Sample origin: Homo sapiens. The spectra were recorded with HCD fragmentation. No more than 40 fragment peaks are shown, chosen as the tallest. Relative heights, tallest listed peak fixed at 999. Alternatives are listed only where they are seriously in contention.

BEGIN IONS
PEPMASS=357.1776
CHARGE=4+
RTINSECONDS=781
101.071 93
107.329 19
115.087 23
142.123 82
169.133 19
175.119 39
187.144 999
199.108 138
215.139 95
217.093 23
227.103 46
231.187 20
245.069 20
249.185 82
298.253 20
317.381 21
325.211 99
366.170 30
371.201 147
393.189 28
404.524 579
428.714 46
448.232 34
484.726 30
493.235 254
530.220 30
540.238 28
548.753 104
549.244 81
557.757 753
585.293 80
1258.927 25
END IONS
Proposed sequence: TIPEEDRHC[Carbamidomethyl]IR
Estimated probability: 0.99
Modifications: carbamidomethylation on C9; Error: -1.2 ppm; Intensity explained: 85%; Bonds covered: 8 of 10; Protein: Importin-7 (IPO7, O95373); Protein positions: 82-92; Organism: Homo sapiens; Measured neutral mass: 1424.681 Da
Peak labels: 175.12 (y1) | 448.23 (y3) | 585.29 (y4) | 371.20 (y5(2+)) | 428.71 (y6(2+)) | 493.24 (y7(2+)) | 557.76 (y8(2+)) | 404.52 (y9(3+)) | 215.14 (b2) | 484.73 (y7-17(2+)) | 548.75 (y8-18(2+)) | 549.24 (y8-17(2+)) | 187.14 (a2) | 199.11 (int(PE-28)) | 227.10 (int(PE)) | 530.22 (int(EEDR))